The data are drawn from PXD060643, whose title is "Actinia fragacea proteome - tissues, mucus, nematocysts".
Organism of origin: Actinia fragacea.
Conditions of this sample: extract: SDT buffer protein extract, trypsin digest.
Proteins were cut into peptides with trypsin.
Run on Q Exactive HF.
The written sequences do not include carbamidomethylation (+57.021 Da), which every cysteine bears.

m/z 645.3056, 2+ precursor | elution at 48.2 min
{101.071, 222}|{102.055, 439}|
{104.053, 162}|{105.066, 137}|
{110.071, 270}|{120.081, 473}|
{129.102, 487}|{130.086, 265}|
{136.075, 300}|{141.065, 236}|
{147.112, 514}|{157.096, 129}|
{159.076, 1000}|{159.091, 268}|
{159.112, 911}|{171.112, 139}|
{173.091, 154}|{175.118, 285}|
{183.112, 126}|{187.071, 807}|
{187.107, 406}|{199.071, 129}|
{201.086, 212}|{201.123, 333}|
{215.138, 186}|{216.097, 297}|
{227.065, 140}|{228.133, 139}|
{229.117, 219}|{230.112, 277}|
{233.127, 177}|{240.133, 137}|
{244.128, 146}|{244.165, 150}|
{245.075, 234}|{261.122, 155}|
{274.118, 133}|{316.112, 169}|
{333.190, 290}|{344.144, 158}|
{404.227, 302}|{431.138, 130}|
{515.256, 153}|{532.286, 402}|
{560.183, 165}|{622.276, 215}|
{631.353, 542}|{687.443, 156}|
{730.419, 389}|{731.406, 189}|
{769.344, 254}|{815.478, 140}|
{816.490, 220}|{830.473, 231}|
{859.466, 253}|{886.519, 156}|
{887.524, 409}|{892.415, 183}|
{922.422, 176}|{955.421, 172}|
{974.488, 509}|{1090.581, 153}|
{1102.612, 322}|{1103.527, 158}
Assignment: DAEDEVVQAWK (99%)
Mods: none | Chemical formula: C56H84N14O21 | Calculated monoisotopic mass: 1288.5935 Da | Precursor mass error: +2.4 ppm | Cleavages seen: 9 of 10 | Protein match: Spectrin beta chain (LOC116290061, A0A6P8HCV3) | Termini: one end was not made by the enzyme | Residues the ladder does not order: D1-A2
Peak labels: 101.071 [immonium Q], 102.055 [immonium E], 129.102 [y1-H2O], 130.086 [y1-NH3], 147.112 [y1], 159.076 [a2], 159.091 [immonium W], 187.071 [b2], 316.112 [b3], 333.190 [y2], 344.144 [int. DEV], 404.227 [y3], 431.138 [b4], 515.256 [y4-NH3], 532.286 [y4], 560.183 [b5], 631.353 [y5], 730.419 [y6], 859.466 [y7], 974.488 [y8], 1103.527 [y9]